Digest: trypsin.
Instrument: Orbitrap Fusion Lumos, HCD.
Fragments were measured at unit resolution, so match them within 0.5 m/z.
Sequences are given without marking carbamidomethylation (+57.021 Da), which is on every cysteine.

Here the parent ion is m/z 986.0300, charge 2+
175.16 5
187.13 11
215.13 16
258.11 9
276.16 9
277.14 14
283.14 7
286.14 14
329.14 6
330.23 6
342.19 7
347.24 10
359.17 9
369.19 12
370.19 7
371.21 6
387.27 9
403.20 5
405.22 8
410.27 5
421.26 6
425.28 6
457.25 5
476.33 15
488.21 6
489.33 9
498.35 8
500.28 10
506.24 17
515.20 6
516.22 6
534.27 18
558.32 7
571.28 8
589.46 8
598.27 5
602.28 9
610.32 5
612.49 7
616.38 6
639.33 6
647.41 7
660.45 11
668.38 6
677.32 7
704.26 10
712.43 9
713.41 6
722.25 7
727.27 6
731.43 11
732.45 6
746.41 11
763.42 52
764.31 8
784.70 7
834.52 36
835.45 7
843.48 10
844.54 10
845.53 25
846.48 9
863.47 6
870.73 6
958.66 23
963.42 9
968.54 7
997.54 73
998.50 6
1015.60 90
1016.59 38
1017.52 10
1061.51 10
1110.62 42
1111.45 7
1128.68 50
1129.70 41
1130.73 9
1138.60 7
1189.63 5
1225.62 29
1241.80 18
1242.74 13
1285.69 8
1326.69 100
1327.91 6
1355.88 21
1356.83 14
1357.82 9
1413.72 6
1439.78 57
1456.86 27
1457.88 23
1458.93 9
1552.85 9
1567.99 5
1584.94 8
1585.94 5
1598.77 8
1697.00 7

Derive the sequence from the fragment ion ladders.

Neutral precursor mass: 1970.045 Da, from m/z 986.0300 at charge 2+.

Take water plus a proton (19.018) as the start and read the y series from the C-terminus:
y1 175.16: +156.14 = R
y2 276.16: +101.00 = T
y3 347.24: +71.08 = A
y4 476.33: +129.09 = E
y5 589.46: +113.13 = L/I
y6 660.45: +70.99 = A
y7 731.43: +70.98 = A
y8 845.53: +114.10 = N
y9 958.66: +113.13 = L/I
y10 1015.60: +56.94 = G
y11 1128.68: +113.08 = L/I
y12 1241.80: +113.12 = L/I
y13 1355.88: +114.08 = N
y14 1456.86: +100.98 = T
y15 1584.94: +128.08 = K/Q
Delta mass, final y ion to intact peptide (MH+): 386.11 = an unresolved gap

b series, read from the N-terminus, beginning at a proton (1.007):
b2 215.13: +214.12 = possibly D + V, or L/I + T (order not shown)
b3 286.14: +71.01 = A
b4 387.27: +101.13 = T
b5 515.20: +127.93 = K/Q
b6 616.38: +101.18 = T
b8 843.48: +227.10 = possibly A + R, or K/Q + V, or L/I + N (order not shown)

From these steps alone: (214.12 Da)AT(K/Q)TNLLGLNAALEATR. L stands for leucine or isoleucine, which have the same mass.

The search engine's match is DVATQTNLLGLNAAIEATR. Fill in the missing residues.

The gap of 214.12 is DV, calculated 214.095.
Peptide mass: 1970.043 Da (calculated).

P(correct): 99%
Peak assignments: y1 at 175.16 | a2 at 187.13 | b2 at 215.13 | a3 at 258.11 | y2 at 276.16 | b3 at 286.14 | y3 at 347.24 | a4 at 359.17 | b4-H2O at 369.19 | b4 at 387.27 | y4 at 476.33 | b5-NH3 at 498.35 | b5 at 515.20 | y5-H2O at 571.28 | y5 at 589.46 | b6-H2O at 598.27 | b6 at 616.38 | y6 at 660.45 | b7-H2O at 712.43 | y7 at 731.43 | y7 M+1 at 732.45 | y16-H2O^2+ at 834.52 | b8 at 843.48 | y8 at 845.53 | y8 M+1 at 846.48 | y9 at 958.66 | y10 at 1015.60 | y10 M+1 at 1016.59 | y11 at 1128.68 | y11 M+1 at 1129.70 | y12 at 1241.80 | y12 M+1 at 1242.74 | y13 at 1355.88 | y13 M+1 at 1356.83 | y14 at 1456.86 | y14 M+1 at 1457.88 | y15-NH3 at 1567.99 | y15 at 1584.94 | y15 M+1 at 1585.94